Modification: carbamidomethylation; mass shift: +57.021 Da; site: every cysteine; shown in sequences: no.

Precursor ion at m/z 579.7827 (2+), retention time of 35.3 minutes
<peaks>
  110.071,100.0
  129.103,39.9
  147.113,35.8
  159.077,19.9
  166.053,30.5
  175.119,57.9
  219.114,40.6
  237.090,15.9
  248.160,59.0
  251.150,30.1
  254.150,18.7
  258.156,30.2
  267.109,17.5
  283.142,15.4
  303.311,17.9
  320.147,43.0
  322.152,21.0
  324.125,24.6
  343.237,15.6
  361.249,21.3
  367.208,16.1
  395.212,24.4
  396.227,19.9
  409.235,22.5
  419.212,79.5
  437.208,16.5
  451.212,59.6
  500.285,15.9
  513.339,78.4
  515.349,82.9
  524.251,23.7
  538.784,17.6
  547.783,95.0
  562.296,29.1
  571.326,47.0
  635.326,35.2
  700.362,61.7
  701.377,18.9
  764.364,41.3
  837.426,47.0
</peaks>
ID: TGVHEALEM[Oxidation]R (very strong)
Mods: oxidation on M9
Bonds covered: 6 of 9
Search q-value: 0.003
Protein match: Enolase 1 (ENO1, P00924)
Residues: 41-50
Measured neutral mass: 1157.551 Da
Peptide ends: one end was not made by the enzyme
Order not shown by the fragments: T1-G2, A6-E8
Fragment matches: 110.071 is imm H, 159.077 is b2, 175.119 is y1, 258.156 is y2-CH4SO, 322.152 is y2, 419.212 is b8^2+, 451.212 is y7^2+, 500.285 is y4-CH4SO, 524.251 is b5, 547.783 is p-CH4SO^2+, 571.326 is y5-CH4SO, 635.326 is y5, 700.362 is y6-CH4SO, 764.364 is y6, 837.426 is b8

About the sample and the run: Cleavage enzyme: trypsin. Fragmentation technique: HCD.